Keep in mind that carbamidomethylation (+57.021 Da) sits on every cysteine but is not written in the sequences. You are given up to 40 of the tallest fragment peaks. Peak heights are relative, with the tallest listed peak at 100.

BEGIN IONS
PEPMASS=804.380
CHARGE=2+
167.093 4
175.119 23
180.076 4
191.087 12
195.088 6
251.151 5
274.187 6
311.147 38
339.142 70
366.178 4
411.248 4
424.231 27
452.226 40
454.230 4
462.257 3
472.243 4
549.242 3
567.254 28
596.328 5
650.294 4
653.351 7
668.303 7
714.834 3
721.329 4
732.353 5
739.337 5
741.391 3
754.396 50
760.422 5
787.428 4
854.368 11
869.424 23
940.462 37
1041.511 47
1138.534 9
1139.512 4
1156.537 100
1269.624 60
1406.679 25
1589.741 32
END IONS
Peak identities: {"175.119": "y_1", "274.187": "y_2", "411.248": "y_3", "596.328": "y_5", "653.351": "y_6", "754.396": "y_7", "869.424": "y_8", "940.462": "y_9", "1041.511": "y_10", "1156.537": "y_11", "1269.624": "y_12", "1406.679": "y_13", "732.353": "y_14^2", "339.142": "b_4", "452.226": "b_5", "567.254": "b_6", "668.303": "b_7", "739.337": "b_8", "854.368": "b_9", "1138.534": "y_11-H2O", "1139.512": "y_11-NH3", "549.242": "b_6-H2O", "650.294": "b_7-H2O", "721.329": "b_8-H2O", "311.147": "a_4", "424.231": "a_5", "167.093": "int. GH-CO", "195.088": "int. GH", "251.151": "int. HL", "366.178": "int. HLD"}
First choice: SGGHLDTADTGGQHVR, probability 99%
Modified residues: none; Elemental formula: C64H102N24O25; Monoisotopic mass: 1606.7448 Da; Intensity explained: 90%; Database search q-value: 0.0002; Source protein: Trehalose-phosphate synthase (otsA, A0ABY3Z2D3); Position in protein: 69-84; Taxon: Streptomyces rimosus; Observed mass: 1606.745 Da; Order not fixed by the main ion series: S1-G2, G12-Q13

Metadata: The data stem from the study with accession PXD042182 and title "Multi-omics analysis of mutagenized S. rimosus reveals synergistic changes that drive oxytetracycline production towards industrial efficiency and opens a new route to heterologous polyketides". organism=Streptomyces rimosus subsp. rimosus. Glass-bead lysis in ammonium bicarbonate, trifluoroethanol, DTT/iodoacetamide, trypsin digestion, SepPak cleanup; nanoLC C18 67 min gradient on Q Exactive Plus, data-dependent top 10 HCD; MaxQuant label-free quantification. Sample conditions: material: cells. The protease used was trypsin. Fragment peaks have been charge-reduced to 1+ wherever their charge could be determined.